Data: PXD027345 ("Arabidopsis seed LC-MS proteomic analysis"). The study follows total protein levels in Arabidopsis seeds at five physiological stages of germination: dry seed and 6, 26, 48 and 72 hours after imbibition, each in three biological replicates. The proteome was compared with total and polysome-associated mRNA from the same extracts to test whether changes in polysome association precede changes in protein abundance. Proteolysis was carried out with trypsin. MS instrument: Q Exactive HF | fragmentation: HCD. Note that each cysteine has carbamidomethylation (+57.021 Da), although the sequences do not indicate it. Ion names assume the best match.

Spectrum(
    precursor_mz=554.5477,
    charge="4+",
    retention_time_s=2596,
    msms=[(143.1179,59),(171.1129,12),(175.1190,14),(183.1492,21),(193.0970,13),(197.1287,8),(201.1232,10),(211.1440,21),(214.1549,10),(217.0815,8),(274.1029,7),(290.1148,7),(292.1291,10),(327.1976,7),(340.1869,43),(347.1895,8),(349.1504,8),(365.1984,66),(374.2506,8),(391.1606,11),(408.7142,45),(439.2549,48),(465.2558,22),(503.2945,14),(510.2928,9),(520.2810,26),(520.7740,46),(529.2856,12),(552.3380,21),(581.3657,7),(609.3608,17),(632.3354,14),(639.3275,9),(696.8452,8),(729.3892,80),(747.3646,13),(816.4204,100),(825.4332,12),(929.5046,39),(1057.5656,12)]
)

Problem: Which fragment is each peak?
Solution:
| m/z | ion |
|---|---|
| 175.1190 | y1 |
| 374.2506 | y3 |
| 503.2945 | y4 |
| 632.3354 | y5 |
| 729.3892 | y6 |
| 365.1984 | y6^2 |
| 816.4204 | y7 |
| 408.7142 | y7^2 |
| 929.5046 | y8 |
| 465.2558 | y8^2 |
| 1057.5656 | y9 |
| 529.2856 | y9^2 |
| 639.3275 | y11^2 |
| 696.8452 | y12^2 |
| 747.3646 | y13^2 |
| 171.1129 | b2 |
| 510.2928 | b5 |
| 609.3608 | b6 |
| 520.2810 | y9-H2O^2 |
| 520.7740 | y9-NH3^2 |
| 143.1179 | a2 |
| 581.3657 | a6 |
| 183.1492 | int LP-CO |
| 201.1232 | int IS |
| 211.1440 | int LP |
| 217.0815 | int TN[Deamidated] |
| 274.1029 | int TN[Deamidated]G |
| 292.1291 | int YQ |
| 340.1869 | int PLE |
| 349.1504 | int GYQ |
| 439.2549 | int PLEV |
| 552.3380 | int PLEVI |

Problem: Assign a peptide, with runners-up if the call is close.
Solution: GLPLEVITN[Deamidated]GYQISPEEAKR
Reliability: 98%

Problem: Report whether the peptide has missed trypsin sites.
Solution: Yes: after K19 (1 in all).